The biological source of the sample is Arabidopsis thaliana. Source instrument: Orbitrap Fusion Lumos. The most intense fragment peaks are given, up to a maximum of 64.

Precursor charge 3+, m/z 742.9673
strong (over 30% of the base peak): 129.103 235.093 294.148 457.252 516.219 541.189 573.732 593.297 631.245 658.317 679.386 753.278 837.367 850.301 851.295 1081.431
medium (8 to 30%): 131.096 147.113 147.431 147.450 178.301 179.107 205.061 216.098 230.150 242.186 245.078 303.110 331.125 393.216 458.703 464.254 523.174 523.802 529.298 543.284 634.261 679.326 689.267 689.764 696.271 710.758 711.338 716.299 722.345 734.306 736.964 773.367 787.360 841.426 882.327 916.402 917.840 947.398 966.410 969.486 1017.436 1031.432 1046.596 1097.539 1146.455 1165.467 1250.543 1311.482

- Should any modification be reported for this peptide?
  Yes, it is modified: oxidation on M17.

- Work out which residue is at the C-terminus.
  K, that is, lysine.

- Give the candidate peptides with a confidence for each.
  RKEEDEEDDDEDEEAVM[+15.9949]K
Est. probability: 99%
Alternatives: n/a

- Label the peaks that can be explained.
  129.103 [y1-H2O], 147.113 [y1], 230.150 [y2-CH4SO], 245.078 [internal-ED], 294.148 [y2], 393.216 [y3], 458.703 [b7++], 464.254 [y4], 516.219 [b8++], 529.298 [y5-CH4SO], 543.284 [b4], 573.732 [b9++], 593.297 [y5], 631.245 [b10++], 658.317 [b5], 722.345 [y6], 736.964 [parent-H2O+++], 753.278 [b12++], 773.367 [y7-CH4SO], 787.360 [b6], 837.367 [y7], 882.327 [b14++], 916.402 [b7], 917.840 [b15++], 966.410 [y8], 1017.436 [y9-CH4SO], 1031.432 [b8], 1081.431 [y9], 1146.455 [b9], 1311.482 [y11]